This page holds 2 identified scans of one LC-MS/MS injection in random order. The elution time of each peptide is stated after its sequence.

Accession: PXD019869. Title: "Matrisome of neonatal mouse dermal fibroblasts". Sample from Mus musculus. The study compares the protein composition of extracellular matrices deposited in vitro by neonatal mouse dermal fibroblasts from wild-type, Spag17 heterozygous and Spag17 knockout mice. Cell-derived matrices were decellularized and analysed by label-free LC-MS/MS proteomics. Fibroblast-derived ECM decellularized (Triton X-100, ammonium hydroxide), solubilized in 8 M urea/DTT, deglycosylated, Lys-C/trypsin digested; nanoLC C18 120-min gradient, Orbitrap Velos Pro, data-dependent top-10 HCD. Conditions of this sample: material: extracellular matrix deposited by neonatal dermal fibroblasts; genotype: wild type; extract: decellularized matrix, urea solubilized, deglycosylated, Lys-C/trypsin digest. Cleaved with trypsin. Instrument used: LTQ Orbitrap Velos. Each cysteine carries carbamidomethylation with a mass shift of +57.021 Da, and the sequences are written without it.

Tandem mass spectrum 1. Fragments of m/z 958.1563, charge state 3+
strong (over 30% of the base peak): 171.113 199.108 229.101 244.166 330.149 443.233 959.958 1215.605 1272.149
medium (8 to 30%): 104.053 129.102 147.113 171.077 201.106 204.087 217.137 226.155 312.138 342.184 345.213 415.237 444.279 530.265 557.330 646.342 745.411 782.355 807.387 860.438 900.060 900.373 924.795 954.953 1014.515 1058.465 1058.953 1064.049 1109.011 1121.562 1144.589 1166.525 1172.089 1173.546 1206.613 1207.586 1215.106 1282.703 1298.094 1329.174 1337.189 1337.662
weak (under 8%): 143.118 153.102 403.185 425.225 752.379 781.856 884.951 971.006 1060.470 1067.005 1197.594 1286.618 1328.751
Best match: TPMLSTDVSTAREPEIGNLN[Deamidated]VSDVTPK
Estimated confidence: probable, 85%
Next best: another sequence or form (unlikely, 15%)
Ions assigned: 104.053 (imm. M) | 129.102 (y_1-H2O) | 147.113 (y_1) | 171.113 (a_2) | 199.108 (b_2) | 201.106 (internal PM-CO) | 226.155 (y_2-H2O) | 229.101 (internal PM) | 244.166 (y_2) | 312.138 (b_3-H2O) | 330.149 (b_3) | 342.184 (internal PML) | 345.213 (y_3) | 403.185 (internal STDV) | 415.237 (a_4) | 425.225 (b_4-H2O) | 443.233 (b_4) | 444.279 (y_4) | 530.265 (b_5) | 646.342 (y_6) | 745.411 (y_7) | 860.438 (y_8) | 884.951 (y_16++) | 971.006 (y_18++) | 1014.515 (y_19++) | 1064.049 (y_20++) | 1121.562 (y_21++) | 1144.589 (y_11) | 1172.089 (y_22++) | 1215.605 (y_23++) | 1272.149 (y_24++) | 1337.662 (y_25++)
Retention time: 71.8 min

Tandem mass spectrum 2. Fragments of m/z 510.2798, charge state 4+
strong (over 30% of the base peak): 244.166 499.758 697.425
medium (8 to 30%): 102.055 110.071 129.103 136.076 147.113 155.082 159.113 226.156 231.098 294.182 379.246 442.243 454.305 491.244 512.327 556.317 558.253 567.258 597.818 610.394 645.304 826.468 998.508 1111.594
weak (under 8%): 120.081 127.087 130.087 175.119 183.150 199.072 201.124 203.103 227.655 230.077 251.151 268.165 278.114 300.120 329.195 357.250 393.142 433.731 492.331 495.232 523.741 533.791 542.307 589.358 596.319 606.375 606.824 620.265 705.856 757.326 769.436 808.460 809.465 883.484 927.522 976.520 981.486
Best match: KLHINYNN[Deamidated]LTESVGPLPK
Estimated confidence: probable, 95%
Ions assigned: 102.055 (imm. E) | 110.071 (imm. H) | 127.087 (b_3+++) | 129.103 (y_1-H2O) | 130.087 (y_1-NH3) | 136.076 (imm. Y) | 147.113 (y_1) | 155.082 (internal GP) | 203.103 (internal TE-CO) | 226.156 (y_2-H2O) | 227.655 (y_4++) | 230.077 (internal NN[Deamidated]) | 231.098 (internal TE) | 244.166 (y_2) | 251.151 (internal LH) | 268.165 (internal GPL) | 278.114 (internal NY) | 357.250 (y_3) | 379.246 (b_3) | 393.142 (internal YNN[Deamidated]) | 433.731 (b_7-NH3++) | 442.243 (b_7++) | 454.305 (y_4) | 491.244 (b_8-NH3++) | 492.331 (b_4) | 499.758 (b_8++) | 597.818 (b_10-H2O++) | 606.375 (b_5) | 606.824 (b_10++) | 610.394 (y_6) | 697.425 (y_7) | 705.856 (b_12-H2O++) | 769.436 (b_6) | 808.460 (y_8-H2O) | 826.468 (y_8) | 883.484 (b_7) | 927.522 (y_9) | 981.486 (b_8-NH3) | 998.508 (b_8) | 1111.594 (b_9)
Retention time: 63.7 min